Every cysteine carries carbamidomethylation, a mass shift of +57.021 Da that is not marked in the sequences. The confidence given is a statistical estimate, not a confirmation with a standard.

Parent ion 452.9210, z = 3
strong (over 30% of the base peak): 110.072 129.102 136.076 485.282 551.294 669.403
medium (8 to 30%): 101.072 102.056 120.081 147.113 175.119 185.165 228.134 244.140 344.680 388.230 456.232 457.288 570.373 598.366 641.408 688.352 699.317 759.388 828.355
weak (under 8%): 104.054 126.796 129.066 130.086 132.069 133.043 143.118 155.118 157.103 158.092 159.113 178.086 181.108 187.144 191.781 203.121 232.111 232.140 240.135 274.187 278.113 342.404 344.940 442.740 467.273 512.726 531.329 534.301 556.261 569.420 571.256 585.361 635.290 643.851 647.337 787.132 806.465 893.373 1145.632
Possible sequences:
* RLNTLAHYNVR	0.65
* RINTLAHYNVR	0.35
Peaks accounted for under the best match: imm H (110.07), imm Y (136.08), y1-NH3 (158.09), y1 (175.12), LN internal (228.13), y2 (274.19), YN internal (278.11), y5^2+ (344.68), y3 (388.23), a4 (457.29), b4-H2O (467.27), b4 (485.28), y4 (551.29), a5 (570.37), b5 (598.37), a6 (641.41), b6 (669.40), y5 (688.35), y6 (759.39), b7 (806.47)

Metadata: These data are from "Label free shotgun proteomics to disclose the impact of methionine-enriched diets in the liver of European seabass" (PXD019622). Taxon: Dicentrarchus labrax. Sample details: material: liver; time: 85 days of feeding. The proteins underwent trypsin digestion. Spectra were acquired on Q Exactive.